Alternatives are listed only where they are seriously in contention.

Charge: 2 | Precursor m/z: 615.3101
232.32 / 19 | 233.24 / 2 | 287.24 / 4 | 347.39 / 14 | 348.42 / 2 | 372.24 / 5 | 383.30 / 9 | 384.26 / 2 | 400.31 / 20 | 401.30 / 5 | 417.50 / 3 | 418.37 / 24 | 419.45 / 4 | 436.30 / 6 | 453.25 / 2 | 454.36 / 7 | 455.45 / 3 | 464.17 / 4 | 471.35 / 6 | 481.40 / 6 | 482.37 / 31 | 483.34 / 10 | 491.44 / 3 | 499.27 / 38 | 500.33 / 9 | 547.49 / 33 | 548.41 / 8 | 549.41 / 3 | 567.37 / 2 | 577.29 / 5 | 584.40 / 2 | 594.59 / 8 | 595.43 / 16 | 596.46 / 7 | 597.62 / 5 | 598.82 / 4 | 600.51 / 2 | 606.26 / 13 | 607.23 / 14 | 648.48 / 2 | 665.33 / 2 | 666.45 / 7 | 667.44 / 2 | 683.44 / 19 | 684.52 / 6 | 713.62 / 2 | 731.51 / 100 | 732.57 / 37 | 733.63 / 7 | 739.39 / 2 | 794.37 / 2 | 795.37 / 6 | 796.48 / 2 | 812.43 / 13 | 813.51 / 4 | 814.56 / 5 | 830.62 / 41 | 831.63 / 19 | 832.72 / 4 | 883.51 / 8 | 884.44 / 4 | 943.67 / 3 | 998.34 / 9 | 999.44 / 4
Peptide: N(deam)GNLVLAEADGR (confidence 80%) or NGN(deam)LVLAEADGR (confidence 15%)
Localization is not certain.
Protein match: EP1-like glycoprotein 2 (At1g78830, Q9ZVA2)
Position in protein: 114-125
Organism: Arabidopsis thaliana
Precursor neutral mass: 1228.606 Da
Marked peaks (first sequence):
232.32: y2
287.24: b3
347.39: y3
372.24: a4
383.30: b4-NH3
384.26: b4-NH3 iso1
400.31: b4
418.37: y4
419.45: y4 iso1
471.35: a5
481.40: b5-H2O
482.37: b5-NH3
483.34: b5-NH3 iso1
499.27: b5
500.33: b5 iso1
547.49: y5
548.41: y5 iso1
594.59: b6-H2O
595.43: b6-NH3
596.46: b6-NH3 iso1
600.51: y6-H2O
606.26: precursor-H2O++
607.23: precursor-NH3++
666.45: b7-NH3
667.44: b7-NH3 iso1
683.44: b7
684.52: b7 iso1
713.62: y7-H2O
731.51: y7
732.57: y7 iso1
812.43: b8
830.62: y8
831.63: y8 iso1
883.51: b9
884.44: b9 iso1
943.67: y9

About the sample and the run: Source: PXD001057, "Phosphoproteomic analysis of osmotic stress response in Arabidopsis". The sample was obtained from Arabidopsis thaliana. Conditions of this sample: strain: Columbia-0; genotype: wild type; time: 10 d growth, 5 min treatment; medium: modified Murashige and Skoog liquid medium with 1% sucrose; extract: soluble fraction, phosphopeptides enriched by TiO2; fraction: SCX fraction 7. The mass spectrometer used for acquisition was LTQ Orbitrap. Fragment tolerance: 0.5 m/z.